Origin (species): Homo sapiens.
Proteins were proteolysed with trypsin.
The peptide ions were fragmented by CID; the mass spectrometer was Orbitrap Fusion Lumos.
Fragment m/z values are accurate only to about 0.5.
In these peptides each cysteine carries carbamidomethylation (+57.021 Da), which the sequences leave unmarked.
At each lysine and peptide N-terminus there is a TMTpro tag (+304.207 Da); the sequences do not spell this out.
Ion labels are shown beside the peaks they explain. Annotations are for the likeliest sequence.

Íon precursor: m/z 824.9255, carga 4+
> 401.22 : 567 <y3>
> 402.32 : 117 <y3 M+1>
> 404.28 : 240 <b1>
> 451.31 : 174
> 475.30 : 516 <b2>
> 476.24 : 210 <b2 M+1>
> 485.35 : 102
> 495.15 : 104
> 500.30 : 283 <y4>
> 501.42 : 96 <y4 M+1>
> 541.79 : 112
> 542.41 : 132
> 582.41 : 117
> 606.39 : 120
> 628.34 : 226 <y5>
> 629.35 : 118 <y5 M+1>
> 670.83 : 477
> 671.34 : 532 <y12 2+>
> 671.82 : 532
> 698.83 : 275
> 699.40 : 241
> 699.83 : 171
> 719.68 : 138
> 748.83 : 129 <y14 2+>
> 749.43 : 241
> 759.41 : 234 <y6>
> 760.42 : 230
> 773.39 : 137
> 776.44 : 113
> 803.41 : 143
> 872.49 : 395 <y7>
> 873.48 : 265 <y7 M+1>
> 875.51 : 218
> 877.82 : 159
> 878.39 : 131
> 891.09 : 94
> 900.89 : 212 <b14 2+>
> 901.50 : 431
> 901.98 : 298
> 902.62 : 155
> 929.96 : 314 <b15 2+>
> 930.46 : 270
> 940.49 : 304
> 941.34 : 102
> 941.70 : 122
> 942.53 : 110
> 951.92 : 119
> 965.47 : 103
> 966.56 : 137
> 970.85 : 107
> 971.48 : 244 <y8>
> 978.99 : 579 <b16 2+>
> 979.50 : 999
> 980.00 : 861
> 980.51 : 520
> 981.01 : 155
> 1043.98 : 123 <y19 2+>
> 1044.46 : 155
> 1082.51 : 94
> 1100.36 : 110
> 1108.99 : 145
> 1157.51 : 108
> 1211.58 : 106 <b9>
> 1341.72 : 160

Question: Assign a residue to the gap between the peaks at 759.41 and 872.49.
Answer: A residue mass of 113.08, that of leucine or isoleucine (L/I), matches the observed gap of 113.08.

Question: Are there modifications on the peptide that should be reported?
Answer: Modifications to report: none.

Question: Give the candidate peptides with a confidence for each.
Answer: VAPPNADLEQGFQEGVPNASVIMQVPER
Certainty: 0.99

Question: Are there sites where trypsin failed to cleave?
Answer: None.

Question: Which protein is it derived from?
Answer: Mitochondrial fission factor (MFF, Q9GZY8), residues 55 to 82.

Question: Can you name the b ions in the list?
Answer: b1, b2, b9, b14, b15 and b16.